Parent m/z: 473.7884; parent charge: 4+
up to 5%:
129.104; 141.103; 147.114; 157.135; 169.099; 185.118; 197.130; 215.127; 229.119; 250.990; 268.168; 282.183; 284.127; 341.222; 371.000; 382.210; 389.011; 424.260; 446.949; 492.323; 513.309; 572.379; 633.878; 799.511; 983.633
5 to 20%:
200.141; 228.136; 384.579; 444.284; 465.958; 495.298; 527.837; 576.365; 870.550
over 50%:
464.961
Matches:
1. NILTAIDPAIANLKPSLK (99%)
Modified residues: none | Molecular formula: C86H150N22O25 | Mass error: +5.4 ppm | Share of listed intensity explained: 40% | Bonds covered: 12 of 17 | Source protein: Protein eva-1 homolog C (EVA1C, P58658) | Stretches of unproven order: N1-I2, T4-A5, N12-L13, P15-L17
Annotated peaks:
129.104,y1-H2O
147.114,y1
200.141,a2
228.136,b2
282.183,int PAI
284.127,int DPA
341.222,b3
384.579,y11^3
424.260,b4-H2O
444.284,y4
492.323,y9^2
495.298,b5-H2O
513.309,b5
527.837,y10^2
572.379,y5
576.365,y11^2
633.878,y12^2
799.511,y7
870.550,y8
983.633,y9

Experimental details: Biological source: Homo sapiens. The enzyme used for digestion was trypsin. Peptide fragmentation: HCD.